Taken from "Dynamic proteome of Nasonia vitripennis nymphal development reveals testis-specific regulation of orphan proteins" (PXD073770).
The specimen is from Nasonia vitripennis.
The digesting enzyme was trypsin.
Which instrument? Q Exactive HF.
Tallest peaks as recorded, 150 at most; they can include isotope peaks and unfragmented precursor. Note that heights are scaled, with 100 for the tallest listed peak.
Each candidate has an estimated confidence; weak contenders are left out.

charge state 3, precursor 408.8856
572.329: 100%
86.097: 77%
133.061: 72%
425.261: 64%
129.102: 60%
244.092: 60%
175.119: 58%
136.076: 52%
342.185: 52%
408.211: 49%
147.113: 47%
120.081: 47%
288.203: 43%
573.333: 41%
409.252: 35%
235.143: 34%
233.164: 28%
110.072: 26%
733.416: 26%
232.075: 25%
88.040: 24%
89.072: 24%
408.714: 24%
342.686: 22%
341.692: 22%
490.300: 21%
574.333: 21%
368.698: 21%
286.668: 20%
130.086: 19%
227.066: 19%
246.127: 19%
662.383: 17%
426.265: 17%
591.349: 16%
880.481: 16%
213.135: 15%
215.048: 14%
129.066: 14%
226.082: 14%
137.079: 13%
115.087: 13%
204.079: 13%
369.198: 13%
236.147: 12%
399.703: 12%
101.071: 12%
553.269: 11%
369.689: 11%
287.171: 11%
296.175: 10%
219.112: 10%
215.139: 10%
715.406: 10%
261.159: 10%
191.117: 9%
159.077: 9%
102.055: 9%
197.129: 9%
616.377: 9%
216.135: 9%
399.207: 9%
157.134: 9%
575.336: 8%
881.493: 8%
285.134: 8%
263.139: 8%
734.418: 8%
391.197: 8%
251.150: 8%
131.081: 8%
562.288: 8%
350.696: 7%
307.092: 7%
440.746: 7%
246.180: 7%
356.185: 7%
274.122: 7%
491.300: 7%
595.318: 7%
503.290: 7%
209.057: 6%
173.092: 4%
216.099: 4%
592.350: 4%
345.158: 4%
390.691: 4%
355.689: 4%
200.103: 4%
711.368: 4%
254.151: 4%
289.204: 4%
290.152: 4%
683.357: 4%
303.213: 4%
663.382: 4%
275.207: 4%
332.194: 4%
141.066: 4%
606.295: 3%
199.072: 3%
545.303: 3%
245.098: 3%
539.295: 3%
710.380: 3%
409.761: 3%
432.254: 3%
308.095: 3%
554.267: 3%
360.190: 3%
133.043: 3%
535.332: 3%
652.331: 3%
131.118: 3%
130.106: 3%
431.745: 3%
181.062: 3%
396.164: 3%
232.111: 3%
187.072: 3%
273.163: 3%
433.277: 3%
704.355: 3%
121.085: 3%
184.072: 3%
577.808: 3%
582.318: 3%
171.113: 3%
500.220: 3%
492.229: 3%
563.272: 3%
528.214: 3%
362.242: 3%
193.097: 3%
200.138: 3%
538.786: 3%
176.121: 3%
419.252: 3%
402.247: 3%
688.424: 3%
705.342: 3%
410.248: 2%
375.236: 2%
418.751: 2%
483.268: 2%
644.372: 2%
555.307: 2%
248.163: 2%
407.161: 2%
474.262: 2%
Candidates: {"AC(+57.02)IFAATGASKK": "secure"}
Modified residues: carbamidomethylation on C2
Chemical formula: C53H89N15O16S
Calculated monoisotopic mass: 1223.6332 Da
Mass error: +1.4 ppm
Intensity explained: 25%
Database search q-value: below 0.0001
Taxon: Nasonia vitripennis
Neutral mass: 1223.635 Da
Stretches of unproven order: A1-C2
Ions assigned: 147.11 [y1] | 275.21 [y2] | 362.24 [y3] | 433.28 [y4] | 490.30 [y5] | 591.35 [y6] | 296.18 [y6++] | 662.38 [y7] | 733.42 [y8] | 880.48 [y9] | 440.75 [y9++] | 232.08 [b2] | 345.16 [b3] | 492.23 [b4] | 563.27 [b5] | 129.10 [y1-H2O] | 130.09 [y1-NH3] | 644.37 [y7-H2O] | 715.41 [y8-H2O] | 431.75 [y9-H2O++] | 204.08 [a2] | 216.10 [int(GAS)] | 287.17 [int(ASK)] | 290.15 [int(FAA)] | 332.19 [int(IFA)] | 391.20 [int(FAAT)] | 86.10 [Imm-L/I] | 120.08 [Imm-F] | 133.04 [Imm-C(cam)] | 121.09 [Imm-F iso1] | 130.11 [y1-H2O iso1] | 491.30 [y5 iso1] | 592.35 [y6 iso1] | 663.38 [y7 iso1] | 734.42 [y8 iso1]